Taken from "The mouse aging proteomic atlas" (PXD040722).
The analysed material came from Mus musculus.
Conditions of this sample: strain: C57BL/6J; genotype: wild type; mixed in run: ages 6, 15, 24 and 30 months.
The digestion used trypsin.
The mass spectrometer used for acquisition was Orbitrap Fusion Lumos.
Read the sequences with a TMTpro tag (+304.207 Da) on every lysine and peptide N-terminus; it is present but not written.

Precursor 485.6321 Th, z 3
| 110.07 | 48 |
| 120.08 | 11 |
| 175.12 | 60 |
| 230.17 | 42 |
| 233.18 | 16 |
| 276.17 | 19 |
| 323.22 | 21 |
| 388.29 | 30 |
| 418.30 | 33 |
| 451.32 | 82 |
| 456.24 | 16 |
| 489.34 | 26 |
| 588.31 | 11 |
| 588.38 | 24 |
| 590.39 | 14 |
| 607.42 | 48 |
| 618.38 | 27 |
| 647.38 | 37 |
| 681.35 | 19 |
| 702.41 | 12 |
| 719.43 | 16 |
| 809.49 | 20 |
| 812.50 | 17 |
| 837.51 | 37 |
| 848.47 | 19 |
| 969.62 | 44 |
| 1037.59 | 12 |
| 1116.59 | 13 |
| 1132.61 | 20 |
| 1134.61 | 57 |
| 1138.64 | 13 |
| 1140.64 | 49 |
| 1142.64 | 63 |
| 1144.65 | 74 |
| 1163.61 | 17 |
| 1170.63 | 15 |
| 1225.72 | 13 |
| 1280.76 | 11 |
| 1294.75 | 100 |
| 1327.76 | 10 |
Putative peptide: LAETEKR (firm)
Modified residues: only the fixed ones | Calculated monoisotopic mass: 1453.8750 Da | Intensity explained: 25% | Backbone bonds with an ion: 6 of 6 | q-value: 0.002 | Taxon: Mus musculus | Precursor neutral mass: 1453.874 Da | Residues whose order the peaks leave open: none
Annotation: y_1 (175.12) | y_2 (607.42) | y_4 (837.51) | y_6 (1037.59) | b_1 (418.30) | b_2 (489.34) | b_3 (618.38) | b_4 (719.43) | b_5 (848.47) | b_6 (1280.76) | a_3 (590.39)